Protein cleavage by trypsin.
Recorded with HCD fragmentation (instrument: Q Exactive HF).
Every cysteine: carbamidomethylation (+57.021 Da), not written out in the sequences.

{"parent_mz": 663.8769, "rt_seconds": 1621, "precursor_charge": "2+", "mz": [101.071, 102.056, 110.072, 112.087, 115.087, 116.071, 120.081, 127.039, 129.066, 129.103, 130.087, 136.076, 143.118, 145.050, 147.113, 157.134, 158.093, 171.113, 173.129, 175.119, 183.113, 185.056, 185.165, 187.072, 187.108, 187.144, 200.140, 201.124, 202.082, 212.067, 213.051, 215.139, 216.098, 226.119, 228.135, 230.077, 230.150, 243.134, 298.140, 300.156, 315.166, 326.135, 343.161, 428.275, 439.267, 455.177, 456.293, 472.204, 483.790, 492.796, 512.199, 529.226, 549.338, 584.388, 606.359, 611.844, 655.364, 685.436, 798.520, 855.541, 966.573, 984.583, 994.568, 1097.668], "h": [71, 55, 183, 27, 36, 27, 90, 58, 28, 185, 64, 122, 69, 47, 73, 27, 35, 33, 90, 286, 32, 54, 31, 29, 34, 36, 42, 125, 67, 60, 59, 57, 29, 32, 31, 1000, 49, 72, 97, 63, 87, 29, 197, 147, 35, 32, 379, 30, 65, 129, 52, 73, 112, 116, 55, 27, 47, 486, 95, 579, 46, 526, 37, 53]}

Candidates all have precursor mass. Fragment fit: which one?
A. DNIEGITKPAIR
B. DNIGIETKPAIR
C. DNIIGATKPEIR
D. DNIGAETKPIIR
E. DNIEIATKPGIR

Option A.

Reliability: 99%
Interpreted peaks:
| m/z | ion |
|---|---|
| 230.077 | b2+ |
| 855.541 | y8+ |
| 984.583 | y9+ |
| 685.436 | y6+ |
| 456.293 | y4+ |
| 175.119 | y1+ |
| 343.161 | b3+ |
| 428.275 | y8++ |
| 492.796 | y9++ |
| 584.388 | y5+ |
| 549.338 | y10++ |
| 798.520 | y7+ |
| 315.166 | a3+ |
| 529.226 | b5+ |
| 243.134 | int IE |
| 143.118 | int GI-CO |
| 202.082 | a2+ |
| 483.790 | y9-H2O++ |
| 300.156 | int IEG |
| 212.067 | b2-H2O+ |
| 213.051 | b2-NH3+ |
| 215.139 | int IT |
| 102.056 | Imm-E |
| 606.359 | y11++ |
| 1097.668 | y10+ |
| 512.199 | b5-NH3+ |
| 230.150 | int TK |
| 655.364 | precursor-NH3++ |
| 966.573 | y9-H2O+ |
| 200.140 | int NI-CO |
| 187.144 | int IT-CO |
| 439.267 | y4-NH3+ |
| 158.093 | y1-NH3+ |
| 171.113 | int GI |
| 455.177 | b4-NH3+ |
| 228.135 | int NI |
| 472.204 | b4+ |
| 187.072 | int EG |
| 326.135 | b3-NH3+ |
| 112.087 | Imm-R-NH3 |